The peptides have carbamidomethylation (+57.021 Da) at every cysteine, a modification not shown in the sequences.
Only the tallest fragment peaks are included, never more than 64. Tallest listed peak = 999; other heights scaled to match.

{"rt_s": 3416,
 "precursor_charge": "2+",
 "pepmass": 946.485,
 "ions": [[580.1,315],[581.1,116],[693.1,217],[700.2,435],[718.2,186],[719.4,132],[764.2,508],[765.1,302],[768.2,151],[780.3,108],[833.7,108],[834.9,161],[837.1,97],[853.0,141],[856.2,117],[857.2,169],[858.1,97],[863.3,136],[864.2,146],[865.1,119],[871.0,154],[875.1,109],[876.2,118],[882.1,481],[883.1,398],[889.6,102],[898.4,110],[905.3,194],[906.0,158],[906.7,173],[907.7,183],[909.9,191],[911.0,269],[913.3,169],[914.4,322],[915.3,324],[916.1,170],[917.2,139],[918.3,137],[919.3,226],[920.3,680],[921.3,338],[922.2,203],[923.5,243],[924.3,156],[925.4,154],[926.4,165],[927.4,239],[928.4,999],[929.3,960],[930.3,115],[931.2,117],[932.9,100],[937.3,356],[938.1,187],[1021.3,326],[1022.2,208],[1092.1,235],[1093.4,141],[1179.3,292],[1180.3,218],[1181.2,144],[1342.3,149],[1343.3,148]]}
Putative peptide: FSITTYSATGVAITSSGTK
Confidence: 0.99
Modifications: none | Calculated mass: 1890.9575 Da | Explained intensity: 30% | Backbone bonds with an ion: 8 of 18 | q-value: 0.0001
Interpreted peaks: y6 = 580.1, y6 M+1 = 581.1, y7 = 693.1, y8 = 764.2, y8 M+1 = 765.1, y9 = 863.3, b8 = 871.0, y10 = 920.3, y10 M+1 = 921.3, prec-H2O++ = 937.3, y11 = 1021.3, y11 M+1 = 1022.2, y13 = 1179.3, y13 M+1 = 1180.3, y14 = 1342.3, y14 M+1 = 1343.3

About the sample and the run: The digestion used trypsin. Fragment ions were generated by CID. Fragment masses are of low resolution, good to about 0.5 m/z.